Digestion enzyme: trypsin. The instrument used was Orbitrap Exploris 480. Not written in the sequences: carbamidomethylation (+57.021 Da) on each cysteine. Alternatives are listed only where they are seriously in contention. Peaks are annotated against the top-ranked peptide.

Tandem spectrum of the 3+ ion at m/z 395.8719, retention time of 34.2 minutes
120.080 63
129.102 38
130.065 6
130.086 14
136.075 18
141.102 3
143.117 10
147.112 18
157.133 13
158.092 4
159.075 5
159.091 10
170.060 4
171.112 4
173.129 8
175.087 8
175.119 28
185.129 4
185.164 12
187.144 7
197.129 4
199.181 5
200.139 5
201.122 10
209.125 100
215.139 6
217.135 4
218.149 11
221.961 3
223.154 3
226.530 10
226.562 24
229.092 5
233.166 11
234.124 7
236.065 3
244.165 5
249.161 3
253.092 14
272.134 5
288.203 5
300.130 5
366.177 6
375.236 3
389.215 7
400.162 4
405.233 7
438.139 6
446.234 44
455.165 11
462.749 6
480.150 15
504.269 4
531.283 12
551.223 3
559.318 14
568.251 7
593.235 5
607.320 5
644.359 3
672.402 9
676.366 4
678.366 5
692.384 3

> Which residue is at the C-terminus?
Lysine, written K.

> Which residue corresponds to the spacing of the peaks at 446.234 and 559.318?
The two peaks differ by 113.084; this matches leucine or isoleucine (L/I), residue mass 113.084.

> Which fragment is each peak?
y1 +K	147.112
y2 +A	218.149
y4 +GN	389.215
y5 +G	446.234
y6 +L	559.318
y7 +L	672.402
y8^2 +H	405.233
y9^2 +D	462.749
y1-H2O	129.102
y1-NH3	130.086
y2-H2O	200.139
y2-NH3	201.122
a2	234.124
GGN internal	229.092
GGNA internal	300.130
DHL internal	366.177
FDH internal	400.162
immonium F	120.080

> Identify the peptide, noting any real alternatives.
NFDHLLGGNAK
Reliability: 99%

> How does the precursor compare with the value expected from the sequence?
The computed m/z is 395.8719; the error is therefore 0.0 ppm.

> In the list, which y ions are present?
y1, y2, y4, y5, y6, y7, y8 and y9.

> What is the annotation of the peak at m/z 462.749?
The ion observed at m/z 462.749 is y9^2. It represents the last 9 residues (DHLLGGNAK), charge 2+.